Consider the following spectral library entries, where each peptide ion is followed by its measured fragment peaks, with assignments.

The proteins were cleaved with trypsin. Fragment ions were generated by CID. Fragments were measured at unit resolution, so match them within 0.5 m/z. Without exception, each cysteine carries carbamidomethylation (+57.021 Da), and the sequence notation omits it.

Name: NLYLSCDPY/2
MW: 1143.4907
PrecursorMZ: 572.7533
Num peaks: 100
199.1 110
200.1 36
227.1 145
228.0 89
279.1 242 y2
280.0 31
295.0 29
326.1 49
327.3 41
391.1 205 b3
392.0 95
394.0 186 y3
395.0 46 y3 M+1
419.1 91
420.2 31
427.1 30
476.1 40
477.8 31
482.3 83
496.0 27
496.8 124
501.1 35
504.1 400 b4
505.1 105 b4 M+1
506.0 55
508.3 82
510.6 29
514.7 46
522.9 27
524.0 39
528.9 33
530.0 37
530.9 28
532.4 48
535.3 113
536.4 37
537.2 28
540.7 51
542.2 33
544.4 38
545.3 27
547.2 37
548.7 43
549.7 57
551.3 165
552.1 56
554.1 153 y4
555.1 135
556.0 46
556.9 38
557.6 44
558.2 49
559.2 65
560.4 52
561.6 104
563.4 252
564.6 178
565.2 47
566.0 250
566.9 54
586.9 31
591.2 92 b5
592.2 37 b5 M+1
614.4 30
615.8 155
641.0 565 y5
642.0 203 y5 M+1
643.0 115
643.9 284
644.7 102
657.6 39
668.5 29
685.5 59
690.3 32
694.0 146
694.6 375
695.4 334
696.3 87
697.1 41
715.9 57
719.1 52
722.2 32
725.0 106
726.0 55
727.0 60
744.0 995
744.8 999
745.9 65
750.2 46
751.2 203 b6
752.1 54 b6 M+1
753.2 56
754.0 140 y6
755.1 50 y6 M+1
789.6 29
800.8 76
866.2 183 b7
867.1 93 b7 M+1
868.0 28
917.1 40
Posterior probability: 98%

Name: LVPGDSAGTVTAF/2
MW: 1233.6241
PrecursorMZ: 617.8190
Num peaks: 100
213.0 98 b2
223.0 145
237.1 127 y2
251.0 89
270.0 115
321.0 227
338.1 290 y3
339.0 80
414.0 237
415.2 81
420.4 177
437.0 306 y4
447.0 190
471.1 160
482.0 216 b5
483.0 90 b5 M+1
490.7 95
493.3 179
494.8 81
499.3 112
502.8 136
511.4 140
526.3 999
527.2 337
532.2 114
535.3 391
538.0 119 y5
543.2 87
552.1 147
562.0 234
563.0 105
565.2 84
569.1 122 b6
570.4 128
573.4 79
579.1 109
586.8 103
592.0 108
595.0 379 y6
596.1 184 y6 M+1
597.1 81
599.4 92
600.1 230
601.0 351
601.8 199
602.8 173
604.2 93
605.2 184
606.5 150
607.1 134
608.7 997 parent-H2O^2
609.4 441 parent-NH3^2
610.2 192
611.3 145
640.0 307 b7
641.0 79 b7 M+1
649.7 223
658.5 91
666.2 150 y7
674.0 78
676.5 91
690.1 87
696.5 110
698.4 91
709.1 514
710.2 193
717.5 82
725.0 79
726.0 147
742.2 77
744.1 96
748.2 114
750.2 140
753.1 273 y8
754.2 177
755.5 117
771.2 90
777.2 86
789.2 84
798.1 199 b9
799.0 163
822.1 262
823.2 146
840.1 80
857.0 92
860.1 83
863.3 230
868.0 92 y9
878.7 79
897.1 479 b10
898.2 310 b10 M+1
899.1 96
985.1 340
986.1 165
998.2 225 b11
999.1 164 b11 M+1
1022.3 241 y11
1023.2 114 y11 M+1
1069.2 426 b12
1070.2 260 b12 M+1
Posterior probability: 99%

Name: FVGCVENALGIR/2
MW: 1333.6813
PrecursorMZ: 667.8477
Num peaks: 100
219.1 167
247.1 159 b2
292.0 143
340.9 95
345.1 441 y3
346.1 138
363.0 106
385.1 85
429.0 289
429.9 314
431.0 112
456.0 77
458.2 280 y4
464.0 143 b4
472.0 106
478.0 81
516.8 86
518.9 175
519.8 86
527.2 104
529.2 98 y5
544.7 300 y10^2
552.7 84
553.9 112
555.0 77
563.0 217 b5
564.0 115
576.9 258
578.1 157
594.0 142
594.7 133
599.4 83
617.2 96
627.2 169
628.2 90
629.1 137
632.0 142
633.1 133
636.5 112
637.5 105
641.3 157
643.1 309 y6
644.1 102 y6 M+1
645.1 187
645.9 237
647.1 126
648.4 77
649.2 88
650.1 220
651.0 150
651.9 174
652.9 86
655.7 81
656.7 131
657.9 193
658.5 110
659.3 464
660.3 90
661.2 92
677.4 272
678.3 210
692.3 91
693.2 87
702.8 115
714.5 317
715.2 94
718.5 82
738.3 143
739.1 92
740.1 79
742.6 204
743.9 87
772.1 531 y7
773.2 345 y7 M+1
774.3 160
788.8 109
798.5 215
799.2 152
799.8 174
807.7 999
809.3 140
832.0 81
844.9 84
855.7 78
857.2 331
871.2 380 y8
872.2 236 y8 M+1
877.2 98 b8
898.1 77
899.5 325
900.9 81
915.3 79
921.5 82
990.1 160 b9
991.1 90 b9 M+1
1088.2 712 y10
1089.2 453 y10 M+1
1090.2 185
1160.3 131 b11
1161.2 130
Posterior probability: 99%